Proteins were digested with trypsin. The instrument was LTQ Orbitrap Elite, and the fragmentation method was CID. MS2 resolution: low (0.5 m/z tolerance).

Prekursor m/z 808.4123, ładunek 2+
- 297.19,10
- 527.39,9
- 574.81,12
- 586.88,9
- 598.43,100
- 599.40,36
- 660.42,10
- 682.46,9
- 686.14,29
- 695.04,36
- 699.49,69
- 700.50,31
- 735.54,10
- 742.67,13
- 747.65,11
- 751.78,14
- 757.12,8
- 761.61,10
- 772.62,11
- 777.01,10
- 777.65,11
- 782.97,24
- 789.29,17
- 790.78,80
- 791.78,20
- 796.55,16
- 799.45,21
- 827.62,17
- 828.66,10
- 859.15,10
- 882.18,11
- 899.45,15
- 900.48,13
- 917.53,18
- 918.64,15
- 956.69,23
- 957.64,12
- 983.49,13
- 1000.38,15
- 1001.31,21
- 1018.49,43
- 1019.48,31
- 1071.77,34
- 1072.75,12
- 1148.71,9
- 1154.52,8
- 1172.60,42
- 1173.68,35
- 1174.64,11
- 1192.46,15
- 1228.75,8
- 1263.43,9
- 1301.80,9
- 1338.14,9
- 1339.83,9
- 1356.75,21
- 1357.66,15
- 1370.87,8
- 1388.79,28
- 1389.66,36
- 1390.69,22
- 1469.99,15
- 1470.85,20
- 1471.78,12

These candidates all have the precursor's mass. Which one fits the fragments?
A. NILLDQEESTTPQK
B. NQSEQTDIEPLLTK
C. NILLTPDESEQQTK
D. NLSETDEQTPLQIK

NLSETDEQTPLQIK, listed as D.

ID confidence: confident
Annotated peaks:
| m/z | ion |
|---|---|
| 297.19 | b3-H2O |
| 527.39 | b5-H2O |
| 586.88 | y10++ |
| 598.43 | y5 |
| 599.40 | y5 M+1 |
| 660.42 | b6 |
| 682.46 | y6-NH3 |
| 695.04 | y12++ |
| 699.49 | y6 |
| 700.50 | y6 M+1 |
| 751.78 | y13++ |
| 789.29 | b7 |
| 799.45 | prec-H2O++ |
| 827.62 | y7 |
| 828.66 | y7 M+1 |
| 899.45 | b8-H2O |
| 917.53 | b8 |
| 956.69 | y8 |
| 957.64 | y8 M+1 |
| 1000.38 | b9-H2O |
| 1018.49 | b9 |
| 1019.48 | b9 M+1 |
| 1071.77 | y9 |
| 1072.75 | y9 M+1 |
| 1172.60 | y10 |
| 1173.68 | y10 M+1 |
| 1228.75 | b11 |
| 1301.80 | y11 |
| 1339.83 | b12-NH3 |
| 1356.75 | b12 |
| 1357.66 | b12 M+1 |
| 1388.79 | y12 |
| 1469.99 | b13 |